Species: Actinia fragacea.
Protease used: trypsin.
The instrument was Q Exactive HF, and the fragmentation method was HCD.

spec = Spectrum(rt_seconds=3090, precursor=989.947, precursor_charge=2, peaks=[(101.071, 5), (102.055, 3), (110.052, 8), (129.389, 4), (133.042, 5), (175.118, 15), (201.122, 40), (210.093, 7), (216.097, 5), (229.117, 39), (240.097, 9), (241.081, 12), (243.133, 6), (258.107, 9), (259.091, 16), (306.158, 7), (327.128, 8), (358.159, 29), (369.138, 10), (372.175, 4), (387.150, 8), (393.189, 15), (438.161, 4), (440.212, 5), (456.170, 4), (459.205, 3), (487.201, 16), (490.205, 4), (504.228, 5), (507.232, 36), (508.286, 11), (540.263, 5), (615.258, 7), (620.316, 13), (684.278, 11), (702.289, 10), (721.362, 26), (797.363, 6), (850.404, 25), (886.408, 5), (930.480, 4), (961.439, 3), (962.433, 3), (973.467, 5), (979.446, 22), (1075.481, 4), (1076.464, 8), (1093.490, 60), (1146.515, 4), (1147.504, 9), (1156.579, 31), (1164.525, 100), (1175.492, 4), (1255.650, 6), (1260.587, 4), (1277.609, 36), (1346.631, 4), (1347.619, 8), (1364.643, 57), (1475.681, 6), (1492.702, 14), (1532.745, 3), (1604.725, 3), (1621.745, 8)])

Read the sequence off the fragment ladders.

The 2+ precursor at m/z 989.947 corresponds to a neutral mass of 1977.879 Da.

y ladder, starting at 19.018 for water plus a proton, read from the C-terminus:
y1 175.118: +156.100 = R
y2 306.158: +131.040 = M
y3 393.189: +87.031 = S
y4 507.232: +114.043 = N
y5 620.316: +113.084 = L/I
y6 721.362: +101.046 = T
y7 850.404: +129.042 = E
y8 979.446: +129.042 = E
y9 1093.490: +114.044 = N
y10 1164.525: +71.035 = A
y11 1277.609: +113.084 = L/I
y12 1364.643: +87.034 = S
y13 1492.702: +128.059 = Q
y14 1621.745: +129.043 = E
The whole peptide (MH+) lies 357.14 above the last y ion, matching residues not identified by this step

b series, N-terminal end first, starting from the mass of a proton (1.007):
b2 229.117: +228.110 = a gap consistent with D + L/I, or E + V, or M + P
b3 358.159: +129.042 = E
b4 487.201: +129.042 = E
b5 615.258: +128.057 = Q
b6 702.289: +87.031 = S
b8 886.408: +184.119 = a gap consistent with A + L/I

Sequence with mass gaps: <gap 228.110>EEQSLANEETLNSMR. I and L are not distinguished.

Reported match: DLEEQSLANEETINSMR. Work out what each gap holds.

The gap of 228.110 is DL, calculated 228.111.
Total: 1977.895 Da calculated, 1977.879 Da from the precursor.

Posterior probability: 90%
Fragment ions:
101.071 → Imm-Q
102.055 → Imm-E
175.118 → y1
201.122 → a2
216.097 → int(QS)
229.117 → b2
240.097 → int(EQ-H2O)
241.081 → int(EE-H2O)
243.133 → int(LE)
258.107 → int(EQ)
259.091 → int(EE)
306.158 → y2
358.159 → b3
369.138 → int(EEQ-H2O)
372.175 → int(LEE)
387.150 → int(EEQ)
393.189 → y3
459.205 → a4
487.201 → b4
490.205 → y4-NH3
507.232 → y4
615.258 → b5
620.316 → y5
684.278 → b6-H2O
702.289 → b6
721.362 → y6
797.363 → b7-H2O
850.404 → y7
886.408 → b8
961.439 → y8-H2O
979.446 → y8
1075.481 → y9-H2O
1076.464 → y9-NH3
1093.490 → y9
1146.515 → y10-H2O
1147.504 → y10-NH3
1164.525 → y10
1260.587 → y11-NH3
1277.609 → y11
1346.631 → y12-H2O
1347.619 → y12-NH3
1364.643 → y12
1475.681 → y13-NH3
1492.702 → y13
1604.725 → y14-NH3
1621.745 → y14